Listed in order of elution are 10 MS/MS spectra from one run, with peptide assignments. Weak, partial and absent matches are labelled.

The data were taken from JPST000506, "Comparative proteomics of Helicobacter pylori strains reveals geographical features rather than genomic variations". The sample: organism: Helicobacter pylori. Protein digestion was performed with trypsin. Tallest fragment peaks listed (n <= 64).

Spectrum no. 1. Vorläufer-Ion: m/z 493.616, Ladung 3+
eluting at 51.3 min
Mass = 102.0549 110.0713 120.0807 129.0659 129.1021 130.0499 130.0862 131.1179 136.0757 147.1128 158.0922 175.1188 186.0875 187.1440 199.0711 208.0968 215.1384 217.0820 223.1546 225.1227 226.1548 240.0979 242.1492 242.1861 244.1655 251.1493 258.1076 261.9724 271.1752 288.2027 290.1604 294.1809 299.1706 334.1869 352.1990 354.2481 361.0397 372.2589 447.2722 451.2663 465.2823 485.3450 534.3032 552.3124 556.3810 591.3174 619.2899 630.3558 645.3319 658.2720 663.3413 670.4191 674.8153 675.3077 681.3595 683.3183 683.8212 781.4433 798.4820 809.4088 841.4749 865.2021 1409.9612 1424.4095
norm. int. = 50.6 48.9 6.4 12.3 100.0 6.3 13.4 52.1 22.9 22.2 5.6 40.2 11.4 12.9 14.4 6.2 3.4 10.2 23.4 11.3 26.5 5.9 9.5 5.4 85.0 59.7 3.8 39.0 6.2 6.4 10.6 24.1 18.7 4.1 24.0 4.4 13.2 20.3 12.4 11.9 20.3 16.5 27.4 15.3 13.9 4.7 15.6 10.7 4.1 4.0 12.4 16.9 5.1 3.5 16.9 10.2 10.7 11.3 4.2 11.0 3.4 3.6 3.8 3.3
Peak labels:
y1 147.1128
y2 244.1655
y3 372.2589
y4 485.3450
y5 556.3810
y6 670.4191
y7 798.4820
b2 251.1493
b3 352.1990
b4 465.2823
b5 552.3124
b6 681.3595
b7 809.4088
y1-H2O 129.1021
y1-NH3 130.0862
y2-H2O 226.1548
y3-H2O 354.2481
b3-H2O 334.1869
b4-H2O 447.2722
b5-H2O 534.3032
b6-H2O 663.3413
a2 223.1546
int(NA-CO) 158.0922
int(NA) 186.0875
int(LT-CO) 187.1440
int(SE-H2O) 199.0711
int(LT) 215.1384
int(SE) 217.0820
int(EQ-H2O) 240.0979
int(LK) 242.1861
int(EQ) 258.1076
int(NAL) 299.1706
E immonium 102.0549
H immonium 110.0713
Possible identities:
1. HLTLSEQNALKPK (likely)
2. HLTLSEQNAIKPK (long shot)
I/L variants: identical fragment masses.

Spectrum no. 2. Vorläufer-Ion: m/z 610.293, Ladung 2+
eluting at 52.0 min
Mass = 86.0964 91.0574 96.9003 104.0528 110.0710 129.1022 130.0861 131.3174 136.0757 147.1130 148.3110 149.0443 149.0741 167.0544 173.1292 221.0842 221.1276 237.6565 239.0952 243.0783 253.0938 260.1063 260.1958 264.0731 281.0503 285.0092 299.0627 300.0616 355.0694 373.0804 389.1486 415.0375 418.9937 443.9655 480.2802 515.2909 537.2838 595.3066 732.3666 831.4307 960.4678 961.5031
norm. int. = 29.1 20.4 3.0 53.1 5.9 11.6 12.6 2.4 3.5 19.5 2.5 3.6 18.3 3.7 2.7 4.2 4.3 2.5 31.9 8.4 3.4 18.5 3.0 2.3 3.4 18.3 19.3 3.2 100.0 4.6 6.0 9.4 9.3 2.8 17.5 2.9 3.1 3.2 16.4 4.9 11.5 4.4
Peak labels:
y1 147.1130
y2 260.1958
y4 480.2802
y5 595.3066
y6 732.3666
y7 831.4307
y8 960.4678
b2 260.1063
b3 389.1486
y1-H2O 129.1022
y1-NH3 130.0861
b2-NH3 243.0783
int(HD) 253.0938
L/I immonium 86.0964
M immonium 104.0528
H immonium 110.0710
Y immonium 136.0757
Possible identities:
1. MQEVHDYGIK (near certain)
PTMs: none; Calculated mass: 1218.5703 Da; Share of listed intensity explained: 45%; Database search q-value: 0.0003; Residues whose order the peaks leave open: M1-Q2, Y7-G8

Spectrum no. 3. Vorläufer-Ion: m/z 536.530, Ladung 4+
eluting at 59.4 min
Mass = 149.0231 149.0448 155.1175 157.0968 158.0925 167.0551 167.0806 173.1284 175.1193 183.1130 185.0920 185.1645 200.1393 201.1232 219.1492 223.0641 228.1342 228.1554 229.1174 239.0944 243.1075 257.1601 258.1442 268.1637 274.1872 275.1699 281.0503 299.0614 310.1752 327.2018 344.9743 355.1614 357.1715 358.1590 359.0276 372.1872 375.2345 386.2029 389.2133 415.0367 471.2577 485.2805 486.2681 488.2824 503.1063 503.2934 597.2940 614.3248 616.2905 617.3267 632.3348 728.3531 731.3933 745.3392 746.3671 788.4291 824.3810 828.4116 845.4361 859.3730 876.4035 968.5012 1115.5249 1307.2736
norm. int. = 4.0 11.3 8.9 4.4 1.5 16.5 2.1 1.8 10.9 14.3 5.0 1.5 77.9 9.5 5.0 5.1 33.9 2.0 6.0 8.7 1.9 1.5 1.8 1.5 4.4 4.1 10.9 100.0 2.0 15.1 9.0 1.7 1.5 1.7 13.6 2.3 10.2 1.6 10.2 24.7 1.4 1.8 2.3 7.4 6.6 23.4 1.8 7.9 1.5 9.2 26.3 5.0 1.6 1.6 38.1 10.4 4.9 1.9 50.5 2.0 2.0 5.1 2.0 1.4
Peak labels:
y1 175.1193
y2 274.1872
y3 375.2345
y4 503.2934
y5 632.3348
y7 788.4291
b2 200.1393
b4 386.2029
b6 616.2905
b7 745.3392
b8 859.3730
y1-NH3 158.0925
y2-NH3 257.1601
y4-H2O 485.2805
y4-NH3 486.2681
y5-H2O 614.3248
b2-NH3 183.1130
b4-NH3^2+ 185.0920
int(SIG) 258.1442
int(ENK) 372.1872
Possible identities:
1. AKADTEENKAPSIGVEQTVR (near certain)
PTMs: none; Calculated mass: 2142.0917 Da; Share of listed intensity explained: 31%; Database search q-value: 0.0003; Organism: Helicobacter pylori; Residues whose order the peaks leave open: A1-K2, A3-D4, T5-E6, K9-I13, G14-V15

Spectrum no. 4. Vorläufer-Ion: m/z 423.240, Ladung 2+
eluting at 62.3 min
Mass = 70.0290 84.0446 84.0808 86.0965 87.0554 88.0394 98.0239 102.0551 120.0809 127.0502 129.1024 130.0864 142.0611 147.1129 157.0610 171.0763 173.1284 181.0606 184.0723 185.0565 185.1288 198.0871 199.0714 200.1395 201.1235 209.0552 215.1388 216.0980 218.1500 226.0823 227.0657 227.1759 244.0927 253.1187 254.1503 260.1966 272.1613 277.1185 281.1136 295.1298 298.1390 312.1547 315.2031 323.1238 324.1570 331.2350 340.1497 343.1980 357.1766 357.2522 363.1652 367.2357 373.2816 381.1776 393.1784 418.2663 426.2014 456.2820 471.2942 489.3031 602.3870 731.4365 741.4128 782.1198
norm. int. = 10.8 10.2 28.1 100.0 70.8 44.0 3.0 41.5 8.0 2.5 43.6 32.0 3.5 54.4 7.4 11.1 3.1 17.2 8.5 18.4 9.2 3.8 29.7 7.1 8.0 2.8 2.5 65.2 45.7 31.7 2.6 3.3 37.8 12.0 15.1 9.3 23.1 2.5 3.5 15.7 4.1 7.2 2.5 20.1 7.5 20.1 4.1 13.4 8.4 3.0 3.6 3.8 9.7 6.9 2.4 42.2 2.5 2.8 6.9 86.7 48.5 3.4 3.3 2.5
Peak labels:
y1 147.1129
y2 218.1500
y3 331.2350
y4 418.2663
y5 489.3031
y6 602.3870
y7 731.4365
b2 244.0927
b3 357.1766
y1-H2O 129.1024
y1-NH3 130.0864
y2-H2O 200.1395
y2-NH3 201.1235
y5-H2O 471.2942
b2-H2O 226.0823
b2-NH3 227.0657
b3-NH3 340.1497
a1 87.0554
a2 216.0980
int(LA) 185.1288
int(LAS-H2O) 254.1503
int(LAS) 272.1613
int(ASLA) 343.1980
E-H2O immonium 84.0446
K-NH3 immonium 84.0808
L/I immonium 86.0965
E immonium 102.0551
Possible identities:
1. NELASLAK (near certain)
PTMs: none; Calculated mass: 844.4654 Da; Share of listed intensity explained: 74%; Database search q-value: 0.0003; Residues whose order the peaks leave open: none

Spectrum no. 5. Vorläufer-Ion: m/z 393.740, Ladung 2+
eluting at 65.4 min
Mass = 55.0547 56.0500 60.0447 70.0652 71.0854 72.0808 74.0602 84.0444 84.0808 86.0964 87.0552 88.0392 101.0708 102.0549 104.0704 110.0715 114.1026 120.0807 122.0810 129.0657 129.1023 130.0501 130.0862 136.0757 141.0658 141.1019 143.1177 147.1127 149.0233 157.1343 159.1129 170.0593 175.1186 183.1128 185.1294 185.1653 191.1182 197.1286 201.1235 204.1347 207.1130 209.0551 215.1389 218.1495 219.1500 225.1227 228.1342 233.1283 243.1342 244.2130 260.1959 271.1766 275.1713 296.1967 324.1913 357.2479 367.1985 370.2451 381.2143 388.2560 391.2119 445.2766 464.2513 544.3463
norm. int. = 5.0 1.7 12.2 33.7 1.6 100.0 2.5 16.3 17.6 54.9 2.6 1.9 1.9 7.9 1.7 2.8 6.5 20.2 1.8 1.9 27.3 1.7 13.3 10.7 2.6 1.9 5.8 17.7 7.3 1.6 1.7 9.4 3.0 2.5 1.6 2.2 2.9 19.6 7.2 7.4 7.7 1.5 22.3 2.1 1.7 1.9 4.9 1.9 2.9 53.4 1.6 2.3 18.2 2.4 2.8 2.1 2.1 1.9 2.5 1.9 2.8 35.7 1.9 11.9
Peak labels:
y1 147.1127
y2 218.1495
y3 275.1713
y4 388.2560
y5 445.2766
y6 544.3463
b2 243.1342
y1-H2O 129.1023
y1-NH3 130.0862
y2-NH3 201.1235
y4-H2O 370.2451
b2-H2O 225.1227
b3-H2O 324.1913
b4-H2O 381.2143
a1 102.0549
a2 215.1389
int(GA-CO) 101.0708
int(GA) 129.0657
int(GLG) 228.1342
V immonium 72.0808
E-H2O immonium 84.0444
K-NH3 immonium 84.0808
L/I immonium 86.0964
Possible identities:
1. ELVGLGAK (near certain)
PTMs: none; Calculated mass: 785.4647 Da; Share of listed intensity explained: 59%; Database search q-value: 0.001; Organism: Helicobacter pylori; Residues whose order the peaks leave open: E1-L2

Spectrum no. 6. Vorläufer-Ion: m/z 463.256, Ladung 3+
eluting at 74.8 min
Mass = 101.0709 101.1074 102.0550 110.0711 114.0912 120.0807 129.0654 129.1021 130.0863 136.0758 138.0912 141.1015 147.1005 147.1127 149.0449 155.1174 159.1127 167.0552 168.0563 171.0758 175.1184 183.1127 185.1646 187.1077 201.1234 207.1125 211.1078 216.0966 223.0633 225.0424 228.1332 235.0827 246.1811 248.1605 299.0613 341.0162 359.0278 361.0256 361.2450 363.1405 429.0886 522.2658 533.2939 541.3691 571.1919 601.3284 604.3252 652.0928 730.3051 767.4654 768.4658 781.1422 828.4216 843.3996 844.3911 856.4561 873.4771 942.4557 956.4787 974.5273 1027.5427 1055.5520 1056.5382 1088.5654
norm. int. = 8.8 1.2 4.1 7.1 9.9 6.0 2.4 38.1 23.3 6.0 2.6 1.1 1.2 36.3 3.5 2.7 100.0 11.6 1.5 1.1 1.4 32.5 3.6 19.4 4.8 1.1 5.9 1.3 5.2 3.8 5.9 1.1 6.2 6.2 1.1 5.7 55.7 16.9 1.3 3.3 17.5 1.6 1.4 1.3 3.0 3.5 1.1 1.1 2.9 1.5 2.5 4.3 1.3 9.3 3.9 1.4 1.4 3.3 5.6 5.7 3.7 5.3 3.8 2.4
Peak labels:
y1 147.1127
y2 246.1811
y7 873.4771
y8 974.5273
y9 1088.5654
y10^2+ 601.3284
b2 187.1077
y1-H2O 129.1021
y1-NH3 130.0863
y7-NH3 856.4561
a2 159.1127
K immonium 101.1074
E immonium 102.0550
Possible identities:
1. SVLNTNERDIVK (near certain)
PTMs: none; Calculated mass: 1386.7467 Da; Share of listed intensity explained: 45%; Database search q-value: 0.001; Organism: Helicobacter pylori; Residues whose order the peaks leave open: S1-V2, N6-I10

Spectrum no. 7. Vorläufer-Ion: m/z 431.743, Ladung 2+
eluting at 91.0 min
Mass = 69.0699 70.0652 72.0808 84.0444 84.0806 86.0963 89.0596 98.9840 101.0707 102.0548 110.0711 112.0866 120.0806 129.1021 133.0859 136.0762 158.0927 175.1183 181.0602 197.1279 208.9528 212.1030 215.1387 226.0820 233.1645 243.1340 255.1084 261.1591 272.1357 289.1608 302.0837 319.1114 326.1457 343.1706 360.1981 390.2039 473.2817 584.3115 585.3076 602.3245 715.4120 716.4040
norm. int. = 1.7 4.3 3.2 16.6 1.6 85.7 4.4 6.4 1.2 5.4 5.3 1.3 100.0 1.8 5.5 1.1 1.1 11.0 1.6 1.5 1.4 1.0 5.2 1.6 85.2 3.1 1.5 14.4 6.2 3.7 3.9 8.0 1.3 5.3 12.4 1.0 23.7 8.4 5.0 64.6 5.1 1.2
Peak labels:
y1 175.1183
y2 289.1608
y3 360.1981
y4 473.2817
y5 602.3245
y6 715.4120
b2 261.1591
b3 390.2039
y1-NH3 158.0927
y2-NH3 272.1357
y3-NH3 343.1706
y5-H2O 584.3115
a2 233.1645
int(IE-CO) 215.1387
int(IE) 243.1340
E-H2O immonium 84.0444
L/I immonium 86.0963
E immonium 102.0548
R-NH3 immonium 112.0866
F immonium 120.0806
Possible identities:
1. FIELANR (near certain)
PTMs: none; Calculated mass: 861.4709 Da; Share of listed intensity explained: 88%; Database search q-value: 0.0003; Organism: Helicobacter pylori; Residues whose order the peaks leave open: none

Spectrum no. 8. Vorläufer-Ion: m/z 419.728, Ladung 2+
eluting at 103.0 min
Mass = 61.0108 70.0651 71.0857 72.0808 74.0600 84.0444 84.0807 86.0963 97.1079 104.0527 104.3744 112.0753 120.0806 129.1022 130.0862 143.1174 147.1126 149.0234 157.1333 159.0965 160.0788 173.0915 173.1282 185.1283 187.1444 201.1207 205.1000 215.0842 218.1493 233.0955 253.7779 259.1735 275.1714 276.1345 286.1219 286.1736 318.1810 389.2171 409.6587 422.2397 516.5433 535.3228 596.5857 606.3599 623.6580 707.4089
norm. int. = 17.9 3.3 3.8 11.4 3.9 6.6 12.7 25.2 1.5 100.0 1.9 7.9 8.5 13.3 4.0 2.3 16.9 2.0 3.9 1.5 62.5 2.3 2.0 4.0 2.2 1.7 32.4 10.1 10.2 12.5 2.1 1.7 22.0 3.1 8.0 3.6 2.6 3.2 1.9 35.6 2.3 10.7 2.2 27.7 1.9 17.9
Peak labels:
y1 147.1126
y2 218.1493
y3 275.1714
y4 422.2397
y5 535.3228
y6 606.3599
y7 707.4089
b2 233.0955
y1-H2O 129.1022
y1-NH3 130.0862
y2-NH3 201.1207
b2-H2O 215.0842
b3-H2O 286.1219
a2 205.1000
a3 276.1345
int(AI-CO) 157.1333
int(TA) 173.0915
int(AI) 185.1283
int(TAI) 286.1736
int(IFG) 318.1810
int(AIFG) 389.2171
T immonium 74.0600
K-NH3 immonium 84.0807
L/I immonium 86.0963
M immonium 104.0527
F immonium 120.0806
Possible identities:
1. MTAIFGAK (near certain)
PTMs: none; Calculated mass: 837.4419 Da; Share of listed intensity explained: 74%; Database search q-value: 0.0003; Residues whose order the peaks leave open: none

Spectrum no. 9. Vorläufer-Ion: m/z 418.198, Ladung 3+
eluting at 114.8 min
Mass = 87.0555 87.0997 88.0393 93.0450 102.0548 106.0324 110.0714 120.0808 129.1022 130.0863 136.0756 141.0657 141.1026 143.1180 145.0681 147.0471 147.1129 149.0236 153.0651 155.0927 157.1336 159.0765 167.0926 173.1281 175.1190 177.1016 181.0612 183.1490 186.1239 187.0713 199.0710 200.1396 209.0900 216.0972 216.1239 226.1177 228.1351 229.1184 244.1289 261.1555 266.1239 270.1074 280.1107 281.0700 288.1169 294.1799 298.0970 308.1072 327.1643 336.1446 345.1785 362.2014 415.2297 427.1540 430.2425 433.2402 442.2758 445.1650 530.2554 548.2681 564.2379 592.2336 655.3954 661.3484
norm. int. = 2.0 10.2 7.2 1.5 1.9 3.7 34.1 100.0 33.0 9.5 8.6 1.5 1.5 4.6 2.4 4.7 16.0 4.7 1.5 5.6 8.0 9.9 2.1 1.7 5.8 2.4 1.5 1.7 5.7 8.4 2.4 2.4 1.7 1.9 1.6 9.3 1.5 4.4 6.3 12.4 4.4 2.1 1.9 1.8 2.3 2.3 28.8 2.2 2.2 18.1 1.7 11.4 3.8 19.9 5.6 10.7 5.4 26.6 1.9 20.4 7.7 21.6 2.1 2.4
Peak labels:
y1 147.1129
y2 261.1555
y3 362.2014
y4 433.2402
y5 548.2681
y6 661.3484
b2 298.0970
b3 445.1650
b4 592.2336
y1-H2O 129.1022
y1-NH3 130.0863
y2-NH3 244.1289
y3-NH3 345.1785
y4-H2O 415.2297
y5-H2O 530.2554
y5-NH3^2+ 266.1239
b3-H2O 427.1540
a4 564.2379
int(DA-CO) 159.0765
int(DA) 187.0713
int(TN) 216.0972
int(ID) 229.1184
int(DAT-H2O) 270.1074
int(C[Carbamidomethyl]F-CO) 280.1107
int(DAT) 288.1169
int(C[Carbamidomethyl]F) 308.1072
N immonium 87.0555
D immonium 88.0393
H immonium 110.0714
F immonium 120.0808
Possible identities:
1. HC[Carbamidomethyl]FFIDATNK (near certain)
PTMs: carbamidomethylation on C2; Calculated mass: 1251.5706 Da; Share of listed intensity explained: 75%; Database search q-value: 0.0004; Organism: Helicobacter pylori; Residues whose order the peaks leave open: H1-C2

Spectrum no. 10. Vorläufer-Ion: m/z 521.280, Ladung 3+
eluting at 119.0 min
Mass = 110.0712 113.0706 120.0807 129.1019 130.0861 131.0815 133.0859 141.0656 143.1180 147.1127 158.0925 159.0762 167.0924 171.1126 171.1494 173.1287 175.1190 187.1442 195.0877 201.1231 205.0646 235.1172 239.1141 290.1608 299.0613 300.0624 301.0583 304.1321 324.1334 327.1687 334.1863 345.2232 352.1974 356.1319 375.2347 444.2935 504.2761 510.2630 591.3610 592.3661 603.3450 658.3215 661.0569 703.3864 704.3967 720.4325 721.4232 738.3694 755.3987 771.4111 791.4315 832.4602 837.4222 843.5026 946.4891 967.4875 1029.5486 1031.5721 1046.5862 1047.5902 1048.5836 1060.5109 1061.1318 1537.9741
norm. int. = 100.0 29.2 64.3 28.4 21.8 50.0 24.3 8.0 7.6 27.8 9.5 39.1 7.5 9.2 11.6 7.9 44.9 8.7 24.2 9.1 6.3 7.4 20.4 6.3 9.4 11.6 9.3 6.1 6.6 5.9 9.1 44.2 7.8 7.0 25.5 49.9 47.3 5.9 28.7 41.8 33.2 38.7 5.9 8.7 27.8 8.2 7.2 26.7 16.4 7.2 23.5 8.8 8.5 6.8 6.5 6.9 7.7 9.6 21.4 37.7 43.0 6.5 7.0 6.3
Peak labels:
y1 175.1190
y3 375.2347
y4 504.2761
y5 603.3450
y6 704.3967
y7 791.4315
b6 658.3215
b7 771.4111
y1-NH3 158.0925
b3-CH4SO 327.1687
Possible identities:
1. M[Oxidation]DKPLGISTVETVR (near certain)
PTMs: oxidation on M1; Calculated mass: 1560.8181 Da; Share of listed intensity explained: 21%; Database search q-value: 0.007; Residues whose order the peaks leave open: M1-G6, T12-V13